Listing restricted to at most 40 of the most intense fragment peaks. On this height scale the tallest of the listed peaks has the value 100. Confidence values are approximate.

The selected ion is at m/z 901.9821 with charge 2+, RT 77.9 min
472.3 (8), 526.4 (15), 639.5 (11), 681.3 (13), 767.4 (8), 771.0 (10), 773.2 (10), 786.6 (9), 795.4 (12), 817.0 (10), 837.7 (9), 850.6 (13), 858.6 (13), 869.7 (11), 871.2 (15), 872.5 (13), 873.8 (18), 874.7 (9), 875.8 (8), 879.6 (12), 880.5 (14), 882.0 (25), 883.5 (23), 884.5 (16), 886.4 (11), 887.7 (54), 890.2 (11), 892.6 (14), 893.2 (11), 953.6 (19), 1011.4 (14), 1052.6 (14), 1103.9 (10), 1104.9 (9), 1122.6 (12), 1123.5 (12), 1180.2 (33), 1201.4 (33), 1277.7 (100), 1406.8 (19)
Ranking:
1. VALIEPGAVWTEWGFK (very high, 99%)
Monoisotopic mass: 1801.9403 Da; Error: +5.2 ppm; Share of listed intensity explained: 32%; Bond coverage: 6 of 15; Neutral mass: 1801.950 Da
Fragment matches:
526.4 b5
639.5 y11(2+)
767.4 y6
817.0 y14(2+)
850.6 b9
893.2 precursor-H2O(2+)
953.6 y7
1052.6 y8
1277.7 y11
1406.8 y12

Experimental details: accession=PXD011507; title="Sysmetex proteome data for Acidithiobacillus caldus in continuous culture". Organism(s): Acidithiobacillus caldus. Conditions of this sample: strain: DSM 8584; genome: GCF_000175575.2; setting: axenic continuous culture, 38 °C; medium: Mackintosh basal salt medium with 5 mM potassium tetrathionate, pH 2.0. Proteins were subjected to digestion with trypsin. Instrument and fragmentation method: LTQ Orbitrap Elite, CID. Fragment m/z values are accurate only to about 0.5.